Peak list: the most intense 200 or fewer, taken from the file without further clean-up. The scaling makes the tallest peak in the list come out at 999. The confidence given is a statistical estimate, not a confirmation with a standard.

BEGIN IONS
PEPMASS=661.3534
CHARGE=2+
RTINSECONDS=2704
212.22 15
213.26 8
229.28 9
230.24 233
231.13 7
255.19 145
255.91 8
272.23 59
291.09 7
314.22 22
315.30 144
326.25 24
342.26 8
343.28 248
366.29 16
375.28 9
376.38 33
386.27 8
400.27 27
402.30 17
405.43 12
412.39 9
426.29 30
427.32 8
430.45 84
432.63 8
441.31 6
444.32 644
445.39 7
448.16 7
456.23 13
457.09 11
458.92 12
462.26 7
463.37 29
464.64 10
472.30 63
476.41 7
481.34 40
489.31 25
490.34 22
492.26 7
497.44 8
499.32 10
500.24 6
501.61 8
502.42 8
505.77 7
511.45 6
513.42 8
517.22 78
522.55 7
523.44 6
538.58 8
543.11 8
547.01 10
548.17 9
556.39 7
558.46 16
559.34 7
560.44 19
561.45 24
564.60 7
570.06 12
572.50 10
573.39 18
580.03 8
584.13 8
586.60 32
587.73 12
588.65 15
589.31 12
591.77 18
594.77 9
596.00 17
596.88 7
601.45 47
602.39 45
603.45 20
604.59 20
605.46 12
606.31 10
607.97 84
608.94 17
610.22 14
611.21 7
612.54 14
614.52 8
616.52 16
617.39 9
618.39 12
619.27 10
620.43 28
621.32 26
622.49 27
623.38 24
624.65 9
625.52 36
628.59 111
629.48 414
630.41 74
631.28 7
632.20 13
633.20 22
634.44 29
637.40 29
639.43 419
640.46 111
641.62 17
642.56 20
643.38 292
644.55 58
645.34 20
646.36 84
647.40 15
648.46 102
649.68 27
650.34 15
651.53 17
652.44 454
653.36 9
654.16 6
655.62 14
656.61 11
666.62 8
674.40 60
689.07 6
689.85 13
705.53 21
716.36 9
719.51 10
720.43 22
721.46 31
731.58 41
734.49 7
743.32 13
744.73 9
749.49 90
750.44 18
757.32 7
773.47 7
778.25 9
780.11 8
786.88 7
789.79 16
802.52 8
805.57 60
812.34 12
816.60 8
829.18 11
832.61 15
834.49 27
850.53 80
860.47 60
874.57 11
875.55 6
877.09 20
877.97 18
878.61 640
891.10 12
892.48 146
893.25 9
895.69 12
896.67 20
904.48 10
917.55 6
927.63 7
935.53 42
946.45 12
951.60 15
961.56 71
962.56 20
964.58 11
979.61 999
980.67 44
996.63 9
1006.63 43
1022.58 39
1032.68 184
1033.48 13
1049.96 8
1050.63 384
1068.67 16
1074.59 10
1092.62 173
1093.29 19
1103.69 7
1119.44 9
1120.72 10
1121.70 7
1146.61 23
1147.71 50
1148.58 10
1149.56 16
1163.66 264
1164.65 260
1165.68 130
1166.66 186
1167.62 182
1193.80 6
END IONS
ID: (+229.16)-ISSMTETAPR
Certainty: almost certain
PTMs: a TMT 6/10/11-plex tag on the N-terminus
Chemical formula: C52[13C]4H97N14[15N]O19S
Precursor error: +0.9 ppm
Explained intensity: 47%
Bond coverage: 7 of 9
Source protein: Isoform 4 of Host cell factor 1 (HCFC1, P51610-4)
Protein positions: 1501-1510
Protein's organism: Homo sapiens
Annotated peaks:
255.19	y2-NH3+
272.23	y2+
315.30	a1+
326.25	y3-NH3+
343.28	y3+ or b1+
426.29	y4-H2O+
427.32	y4-H2O+ isotope
430.45	b2+
444.32	y4+
445.39	y4+ isotope
489.31	a3+
620.43	a4+
648.46	b4+
652.44	precursor-H2O++
674.40	y6+
721.46	a5+
749.49	b5+
750.44	b5+ isotope
805.57	y7+
850.53	a6+
860.47	b6-H2O+
878.61	b6+
892.48	y8+
979.61	y9+ or b7+
1022.58	a8+
1032.68	b8-H2O+
1033.48	b8-H2O+ isotope
1050.63	b8+
1147.71	b9+
1148.58	b9+ isotope

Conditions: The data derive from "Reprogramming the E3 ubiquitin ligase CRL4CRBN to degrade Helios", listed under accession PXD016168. The origin of the sample is Homo sapiens. The sample: run type: fraction series; strain: Jurkat; material: cells; health: T-cell acute lymphoblastic leukemia cell line; time: 4 hours; tmt channels: vehicle (DMSO) x3, ALV1 1 µM, ALV2 1 µM; fraction: 20. Digested with trypsin. The spectra come from Orbitrap Fusion Lumos, and fragmentation was by CID. Fragment masses are of low resolution, good to about 0.5 m/z.